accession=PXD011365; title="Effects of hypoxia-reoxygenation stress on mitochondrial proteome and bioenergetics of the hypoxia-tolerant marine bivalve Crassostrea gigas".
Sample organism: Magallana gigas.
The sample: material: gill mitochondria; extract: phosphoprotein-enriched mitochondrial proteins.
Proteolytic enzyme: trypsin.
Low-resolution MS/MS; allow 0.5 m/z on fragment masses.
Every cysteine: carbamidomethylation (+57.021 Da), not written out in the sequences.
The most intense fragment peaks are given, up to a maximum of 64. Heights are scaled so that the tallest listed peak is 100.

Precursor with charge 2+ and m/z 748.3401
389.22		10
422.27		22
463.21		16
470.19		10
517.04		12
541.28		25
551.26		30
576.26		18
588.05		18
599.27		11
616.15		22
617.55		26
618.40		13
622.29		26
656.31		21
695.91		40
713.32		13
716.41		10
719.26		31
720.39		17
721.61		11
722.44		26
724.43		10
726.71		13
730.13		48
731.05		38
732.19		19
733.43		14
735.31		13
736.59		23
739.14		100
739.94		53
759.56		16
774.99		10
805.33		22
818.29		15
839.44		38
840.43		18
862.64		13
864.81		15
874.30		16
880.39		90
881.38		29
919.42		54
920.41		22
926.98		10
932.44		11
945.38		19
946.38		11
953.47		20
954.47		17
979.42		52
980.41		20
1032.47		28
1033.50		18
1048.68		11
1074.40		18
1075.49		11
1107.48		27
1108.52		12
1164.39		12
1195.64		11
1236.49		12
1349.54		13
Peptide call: MGAEQVEEAEFQK
Certainty: almost certain
PTMs: none | Molecular formula: C63H98N16O24S | Theoretical neutral mass: 1494.6661 Da | Precursor mass error: -0.3 ppm | Explained intensity: 39% | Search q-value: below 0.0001
Labelled peaks: {"b4": 389.22, "y3": 422.27, "b5": 517.04, "y4": 551.26, "b6-NH3": 599.27, "b6": 616.15, "y5": 622.29, "precursor-H2O²⁺": 739.14, "b8": 874.30, "y7": 880.39, "y7 isotope": 881.38, "b9": 945.38, "b9 isotope": 946.38, "y8": 979.42, "y8 isotope": 980.41, "b10": 1074.40, "b10 isotope": 1075.49, "y9": 1107.48, "y9 isotope": 1108.52, "y10": 1236.49, "b12": 1349.54}